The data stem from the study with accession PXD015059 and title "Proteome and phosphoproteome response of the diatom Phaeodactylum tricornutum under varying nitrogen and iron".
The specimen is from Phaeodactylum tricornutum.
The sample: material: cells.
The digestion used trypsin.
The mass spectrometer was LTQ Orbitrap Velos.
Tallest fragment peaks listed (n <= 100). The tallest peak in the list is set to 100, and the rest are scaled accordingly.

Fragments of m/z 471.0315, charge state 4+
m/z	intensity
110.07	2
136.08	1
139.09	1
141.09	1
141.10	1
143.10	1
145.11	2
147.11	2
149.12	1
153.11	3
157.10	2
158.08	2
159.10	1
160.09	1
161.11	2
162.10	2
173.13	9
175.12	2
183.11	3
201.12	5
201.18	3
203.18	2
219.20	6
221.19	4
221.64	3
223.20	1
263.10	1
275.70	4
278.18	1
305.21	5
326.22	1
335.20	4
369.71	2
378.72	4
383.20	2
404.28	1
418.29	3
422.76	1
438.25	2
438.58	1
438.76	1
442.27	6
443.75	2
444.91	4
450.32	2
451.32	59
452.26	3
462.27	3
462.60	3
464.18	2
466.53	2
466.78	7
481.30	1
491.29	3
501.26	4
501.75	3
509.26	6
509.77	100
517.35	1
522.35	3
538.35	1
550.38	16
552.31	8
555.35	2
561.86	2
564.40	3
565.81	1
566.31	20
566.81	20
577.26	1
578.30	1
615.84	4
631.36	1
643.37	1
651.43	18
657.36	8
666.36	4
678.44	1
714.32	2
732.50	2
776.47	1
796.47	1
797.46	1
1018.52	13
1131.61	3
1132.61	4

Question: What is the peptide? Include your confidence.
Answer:
1. (itraq8)-HLNSFDIVTVK(itraq8) (0.99)

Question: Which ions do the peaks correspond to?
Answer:
y1: 451.32
y2: 550.38
y2 2+: 275.70
y3: 651.43
y3 2+: 326.22
b1: 442.27
b1 2+: 221.64
b2: 555.35
b2 2+: 278.18
b3 2+: 335.20
b4 2+: 378.72
b5 2+: 452.26
b6: 1018.52
b6 2+: 509.77
b7: 1131.61
b7 2+: 566.31
b8 2+: 615.84
b9 2+: 666.36
y4-H2O: 732.50
b4-H2O 2+: 369.71
b6-NH3 2+: 501.26
b9-H2O 2+: 657.36
parent-H2O 4+: 466.53
parent-NH3 4+: 466.78
int VT-CO: 173.13
int VT-H2O: 183.11
int VT: 201.12
int FD: 263.10
immonium H: 110.07
intact tag: 305.21
b7 2+ iso1: 566.81
b7 iso1: 1132.61

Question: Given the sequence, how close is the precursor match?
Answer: The calculated value is m/z 471.0318, and the resulting error is -0.6 ppm.

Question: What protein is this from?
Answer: 40S ribosomal protein S4 (PHATRDRAFT_17324, B7FNY3), residues 201 to 211.

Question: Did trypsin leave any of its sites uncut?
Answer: It has none.

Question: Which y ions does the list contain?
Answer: y1, y2 and y3.